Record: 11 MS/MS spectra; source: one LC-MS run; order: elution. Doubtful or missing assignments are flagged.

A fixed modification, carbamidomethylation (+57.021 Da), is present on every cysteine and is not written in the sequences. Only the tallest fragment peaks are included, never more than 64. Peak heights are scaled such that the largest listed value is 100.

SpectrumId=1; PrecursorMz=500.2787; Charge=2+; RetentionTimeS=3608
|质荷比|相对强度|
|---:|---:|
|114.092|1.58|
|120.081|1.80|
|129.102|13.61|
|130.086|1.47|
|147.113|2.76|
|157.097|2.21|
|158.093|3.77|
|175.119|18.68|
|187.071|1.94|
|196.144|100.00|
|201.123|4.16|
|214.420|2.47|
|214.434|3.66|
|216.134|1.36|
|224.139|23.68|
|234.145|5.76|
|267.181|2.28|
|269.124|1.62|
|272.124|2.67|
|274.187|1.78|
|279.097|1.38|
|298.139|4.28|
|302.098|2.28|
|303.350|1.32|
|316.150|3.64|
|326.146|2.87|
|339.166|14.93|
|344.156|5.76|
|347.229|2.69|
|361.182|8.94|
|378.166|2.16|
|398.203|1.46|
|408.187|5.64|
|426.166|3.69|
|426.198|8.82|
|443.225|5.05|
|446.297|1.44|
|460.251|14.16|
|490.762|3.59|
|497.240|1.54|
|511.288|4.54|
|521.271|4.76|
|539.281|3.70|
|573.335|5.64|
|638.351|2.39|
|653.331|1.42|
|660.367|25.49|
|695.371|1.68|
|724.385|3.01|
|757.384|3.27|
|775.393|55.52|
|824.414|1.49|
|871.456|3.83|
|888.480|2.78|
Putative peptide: KFYDVISK, probability 0.90
Mods: none | Precursor neutral mass: 998.543 Da
Ion assignments: y1 (147.113); y2 (234.145); y3 (347.229); y4 (446.297); y6 (724.385); y7 (871.456); b5 (653.331); y1-H2O (129.102); y1-NH3 (130.086); y2-H2O (216.134); Imm-F (120.081)

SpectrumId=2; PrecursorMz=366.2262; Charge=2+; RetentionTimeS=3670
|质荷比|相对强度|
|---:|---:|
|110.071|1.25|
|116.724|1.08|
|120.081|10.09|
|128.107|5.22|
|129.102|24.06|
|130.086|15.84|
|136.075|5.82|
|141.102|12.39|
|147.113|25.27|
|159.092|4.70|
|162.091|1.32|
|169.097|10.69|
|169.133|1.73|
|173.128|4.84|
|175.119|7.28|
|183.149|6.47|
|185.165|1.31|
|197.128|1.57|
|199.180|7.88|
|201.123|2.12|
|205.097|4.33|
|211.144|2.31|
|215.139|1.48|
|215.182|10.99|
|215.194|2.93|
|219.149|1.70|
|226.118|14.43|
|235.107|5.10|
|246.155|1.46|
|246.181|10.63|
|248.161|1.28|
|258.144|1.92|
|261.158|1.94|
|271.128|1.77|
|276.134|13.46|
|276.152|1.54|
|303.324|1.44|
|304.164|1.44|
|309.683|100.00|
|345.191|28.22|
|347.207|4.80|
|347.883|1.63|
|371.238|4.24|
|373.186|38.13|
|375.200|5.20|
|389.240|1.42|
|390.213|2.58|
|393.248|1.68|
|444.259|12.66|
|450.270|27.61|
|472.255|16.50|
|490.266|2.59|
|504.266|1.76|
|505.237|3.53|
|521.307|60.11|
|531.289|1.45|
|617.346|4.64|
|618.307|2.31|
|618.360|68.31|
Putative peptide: IPAGFVK, probability 0.99
Mods: none | Precursor neutral mass: 730.438 Da
Ion assignments: y1 (147.113); y2 (246.181); y3 (393.248); y4 (450.270); y5 (521.307); y5(2+) (261.158); y6 (618.360); y6(2+) (309.683); b2 (211.144); y1-H2O (129.102); y1-NH3 (130.086); a2 (183.149); internal PA-CO (141.102); internal PA (169.097); internal GF (205.097); internal PAG (226.118); internal AGF (276.134); internal GFV (304.164); internal PAGF (373.186); internal AGFV (375.200); internal PAGFV (472.255); Imm-F (120.081)

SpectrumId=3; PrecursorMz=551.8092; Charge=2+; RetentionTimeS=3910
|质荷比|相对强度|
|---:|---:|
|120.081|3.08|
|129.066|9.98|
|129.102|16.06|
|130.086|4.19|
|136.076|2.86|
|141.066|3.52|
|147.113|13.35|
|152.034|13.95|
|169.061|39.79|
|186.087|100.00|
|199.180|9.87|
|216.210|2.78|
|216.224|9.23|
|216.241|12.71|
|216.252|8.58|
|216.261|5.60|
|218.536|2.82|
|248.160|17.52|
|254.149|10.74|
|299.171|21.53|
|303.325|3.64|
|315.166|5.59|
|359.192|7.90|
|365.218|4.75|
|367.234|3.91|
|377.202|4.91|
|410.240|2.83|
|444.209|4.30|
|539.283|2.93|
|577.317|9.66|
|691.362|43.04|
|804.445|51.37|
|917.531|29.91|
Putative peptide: GQIINSLETK, probability 0.99
Mods: none | Precursor neutral mass: 1101.604 Da
Ion assignments: y1 (147.113); y2 (248.160); y3 (377.202); y5 (577.317); y6 (691.362); y7 (804.445); y8 (917.531); b2 (186.087); b3 (299.171); y1-H2O (129.102); y1-NH3 (130.086); y3-H2O (359.192); b2-NH3 (169.061); internal INS (315.166); internal NSLE (444.209)

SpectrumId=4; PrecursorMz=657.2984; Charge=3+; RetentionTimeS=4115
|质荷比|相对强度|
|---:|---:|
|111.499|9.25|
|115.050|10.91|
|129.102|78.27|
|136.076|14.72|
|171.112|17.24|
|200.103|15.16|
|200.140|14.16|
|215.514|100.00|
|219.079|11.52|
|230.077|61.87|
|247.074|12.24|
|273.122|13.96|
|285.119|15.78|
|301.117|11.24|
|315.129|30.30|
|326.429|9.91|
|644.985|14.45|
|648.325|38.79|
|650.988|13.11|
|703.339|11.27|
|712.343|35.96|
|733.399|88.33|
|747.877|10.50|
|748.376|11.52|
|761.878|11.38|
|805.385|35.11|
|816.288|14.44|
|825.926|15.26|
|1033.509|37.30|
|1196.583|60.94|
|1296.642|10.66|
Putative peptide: GGDMDAQVYGNLTDKEEK, probability 0.90
Mods: none | Precursor neutral mass: 1968.873 Da
Ion assignments: y5 (648.325); y9 (1033.509); y10 (1196.583); y12(2+) (712.343); y13(2+) (747.877); y14(2+) (805.385); b2 (115.050); b3 (230.077); y1-H2O (129.102); y12-H2O(2+) (703.339); internal DAQ (315.129); Imm-Y (136.076); y13(2+) 13C (748.376)

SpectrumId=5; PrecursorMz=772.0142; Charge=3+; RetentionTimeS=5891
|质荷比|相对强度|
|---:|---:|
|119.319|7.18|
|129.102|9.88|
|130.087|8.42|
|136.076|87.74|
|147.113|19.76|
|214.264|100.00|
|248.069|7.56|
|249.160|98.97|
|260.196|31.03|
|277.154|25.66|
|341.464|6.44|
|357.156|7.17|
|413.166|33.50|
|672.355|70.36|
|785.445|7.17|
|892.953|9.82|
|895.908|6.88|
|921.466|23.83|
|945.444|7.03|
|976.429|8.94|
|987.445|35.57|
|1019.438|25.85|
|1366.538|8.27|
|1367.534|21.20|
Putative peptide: IYSCGLCM(ox)NHYNIPAEDLK, probability 0.90
Mods: oxidation on M8 | Precursor neutral mass: 2313.021 Da
Ion assignments: y1 (147.113); y2 (260.196); y6 (672.355); y7 (785.445); y15(2+) (895.908); y17(2+) (1019.438); b2 (277.154); y1-H2O (129.102); y1-NH3 (130.087); y17-CH4SO(2+) (987.445); a2 (249.160); internal SC (248.069); internal PAED (413.166); Imm-Y (136.076)

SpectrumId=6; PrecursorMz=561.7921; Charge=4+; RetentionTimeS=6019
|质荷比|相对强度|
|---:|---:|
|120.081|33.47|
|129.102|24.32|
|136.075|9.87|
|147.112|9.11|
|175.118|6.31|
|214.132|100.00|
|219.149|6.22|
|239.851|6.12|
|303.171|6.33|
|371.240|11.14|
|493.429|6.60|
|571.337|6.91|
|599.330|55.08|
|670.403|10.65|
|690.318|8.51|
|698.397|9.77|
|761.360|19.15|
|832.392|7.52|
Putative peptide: TRIPMVQSGTIDIAAASM(ox)THK, probability 0.90
Mods: oxidation on M18 | Precursor neutral mass: 2243.139 Da
Ion assignments: y1 (147.112); y6 (690.318); y7 (761.360); y8 (832.392); b3 (371.240); b5 (599.330); b6 (698.397); y1-H2O (129.102); a5 (571.337); a6 (670.403)

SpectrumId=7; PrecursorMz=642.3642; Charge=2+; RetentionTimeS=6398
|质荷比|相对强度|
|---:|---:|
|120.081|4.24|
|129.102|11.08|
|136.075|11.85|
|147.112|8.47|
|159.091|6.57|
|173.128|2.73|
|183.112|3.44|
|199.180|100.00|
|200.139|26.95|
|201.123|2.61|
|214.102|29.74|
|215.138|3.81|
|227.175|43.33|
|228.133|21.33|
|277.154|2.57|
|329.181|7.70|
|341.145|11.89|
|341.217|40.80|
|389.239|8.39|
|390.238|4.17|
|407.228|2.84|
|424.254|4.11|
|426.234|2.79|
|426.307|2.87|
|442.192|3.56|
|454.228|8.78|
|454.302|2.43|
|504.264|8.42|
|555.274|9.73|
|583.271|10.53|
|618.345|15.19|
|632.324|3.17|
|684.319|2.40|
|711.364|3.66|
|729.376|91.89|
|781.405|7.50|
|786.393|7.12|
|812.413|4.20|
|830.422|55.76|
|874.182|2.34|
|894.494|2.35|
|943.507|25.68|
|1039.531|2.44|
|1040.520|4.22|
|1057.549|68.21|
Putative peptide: IINITPQDLEK, probability 0.99
Mods: none | Precursor neutral mass: 1282.714 Da
Ion assignments: y1 (147.112); y3 (389.239); y4 (504.264); y5 (632.324); y6 (729.376); y7 (830.422); y8 (943.507); y9 (1057.549); b2 (227.175); b3 (341.217); b4 (454.302); y1-H2O (129.102); y6-H2O (711.364); y7-H2O (812.413); y9-H2O (1039.531); y9-NH3 (1040.520); a2 (199.180); a4 (426.307); internal IN-CO (200.139); internal IT (215.138); internal IN (228.133); internal NIT (329.181); internal PQD (341.145); internal NITP (426.234); internal TPQD (442.192); internal PQDL (454.228); internal PQDLE (583.271)

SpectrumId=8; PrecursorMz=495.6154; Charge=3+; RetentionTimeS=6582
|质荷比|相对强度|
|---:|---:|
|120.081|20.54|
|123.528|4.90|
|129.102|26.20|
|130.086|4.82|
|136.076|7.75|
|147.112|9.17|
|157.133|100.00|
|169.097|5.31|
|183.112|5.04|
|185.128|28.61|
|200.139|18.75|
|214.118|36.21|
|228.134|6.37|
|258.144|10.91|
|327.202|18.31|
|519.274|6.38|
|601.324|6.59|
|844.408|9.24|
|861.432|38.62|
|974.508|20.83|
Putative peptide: AIVNLINLDKDEK, probability 0.99
Mods: none | Precursor neutral mass: 1483.824 Da
Ion assignments: y1 (147.112); y4 (519.274); y7 (861.432); y8 (974.508); y10(2+) (601.324); b2 (185.128); y1-H2O (129.102); y1-NH3 (130.086); y2-H2O (258.144); y7-NH3 (844.408); a2 (157.133); internal NL-CO (200.139); internal VN (214.118); internal NL (228.134); internal IVN (327.202)

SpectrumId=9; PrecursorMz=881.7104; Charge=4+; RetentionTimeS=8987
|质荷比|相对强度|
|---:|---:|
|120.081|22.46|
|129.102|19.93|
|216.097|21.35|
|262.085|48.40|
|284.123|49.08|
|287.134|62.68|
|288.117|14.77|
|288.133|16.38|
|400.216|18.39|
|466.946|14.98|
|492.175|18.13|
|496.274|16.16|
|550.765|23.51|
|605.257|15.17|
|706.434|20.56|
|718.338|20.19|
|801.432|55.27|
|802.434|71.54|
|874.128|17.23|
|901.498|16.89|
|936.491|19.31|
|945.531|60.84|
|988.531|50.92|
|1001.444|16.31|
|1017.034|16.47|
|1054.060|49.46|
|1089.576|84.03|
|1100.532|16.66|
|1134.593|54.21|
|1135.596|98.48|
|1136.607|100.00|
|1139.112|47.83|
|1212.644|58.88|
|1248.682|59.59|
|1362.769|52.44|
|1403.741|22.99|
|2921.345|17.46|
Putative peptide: NM(ox)TEILPADVFVAGCPPRPEAIIAGLEELKEK, probability 0.90
Mods: oxidation on M2 | Precursor neutral mass: 3522.812 Da
Ion assignments: y8 (945.531); y19(2+) (1054.060); y20(2+) (1089.576); y21(2+) (1139.112); y22(2+) (1212.644); y26(2+) (1403.741); b2 (262.085); b4 (492.175); b5 (605.257); b6 (718.338); b9 (1001.444); b10 (1100.532); y1-H2O (129.102); y18-NH3(2+) (1017.034); internal PAD (284.123); Imm-F (120.081)

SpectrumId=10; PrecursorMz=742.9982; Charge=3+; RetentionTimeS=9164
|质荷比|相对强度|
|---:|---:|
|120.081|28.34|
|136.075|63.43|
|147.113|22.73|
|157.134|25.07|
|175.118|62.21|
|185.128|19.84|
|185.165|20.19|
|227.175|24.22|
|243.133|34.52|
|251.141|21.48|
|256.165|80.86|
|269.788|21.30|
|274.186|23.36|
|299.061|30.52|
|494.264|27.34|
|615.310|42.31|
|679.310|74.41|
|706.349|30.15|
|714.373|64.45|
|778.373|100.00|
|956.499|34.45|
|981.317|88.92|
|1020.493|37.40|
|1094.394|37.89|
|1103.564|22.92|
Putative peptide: MDM(ox)VDDEELLELVEM(ox)EVR, probability 0.60 or M(ox)DMVDDEELLELVEM(ox)EVR, probability 0.30
Precursor neutral mass: 2225.973 Da
Ion assignments for the leading candidate: y1 (175.118); y2 (274.186); y5 (679.310); y6 (778.373); y8 (1020.493); b8 (981.317); b9 (1094.394); y5-CH4SO (615.310); y6-CH4SO (714.373); y8-CH4SO (956.499); internal LL (227.175); internal EL (243.133)

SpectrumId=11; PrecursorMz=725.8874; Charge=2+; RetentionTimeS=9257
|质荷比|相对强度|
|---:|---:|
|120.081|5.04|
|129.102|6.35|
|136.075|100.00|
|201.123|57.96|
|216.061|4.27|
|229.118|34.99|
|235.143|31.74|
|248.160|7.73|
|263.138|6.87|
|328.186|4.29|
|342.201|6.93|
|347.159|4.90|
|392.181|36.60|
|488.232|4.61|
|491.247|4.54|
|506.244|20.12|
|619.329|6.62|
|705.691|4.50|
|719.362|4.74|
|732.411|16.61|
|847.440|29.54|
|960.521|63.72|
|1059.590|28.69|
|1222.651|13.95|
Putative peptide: DLYVLDLLEETK, probability 0.99
Mods: none | Precursor neutral mass: 1449.760 Da
Ion assignments: y2 (248.160); y4 (506.244); y5 (619.329); y6 (732.411); y7 (847.440); y8 (960.521); y9 (1059.590); y10 (1222.651); b2 (229.118); b3 (392.181); b4 (491.247); b6 (719.362); y1-H2O (129.102); y4-H2O (488.232); a2 (201.123); internal YV-CO (235.143); internal YV (263.138); internal VLD (328.186); internal LDL (342.201); Imm-Y (136.075)

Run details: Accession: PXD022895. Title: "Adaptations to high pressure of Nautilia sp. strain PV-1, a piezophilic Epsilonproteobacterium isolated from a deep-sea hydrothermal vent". Species sampled: Nautilia sp. PV-1. The study examines how hydrostatic pressure affects protein expression in a piezophilic, thermophilic, chemolithoautotrophic deep-sea vent bacterium. Cells were grown in a high-pressure continuous culture at high pressure (20 MPa) and low pressure, and in low-pressure batch culture, and compared by label-free spectral-counting proteomics with two biological and two technical replicates. The sample: strain: PV-1; material: cells; genome: NZ_CP026530. Proteins were digested with trypsin. The mass spectrometer used for acquisition was Q Exactive HF.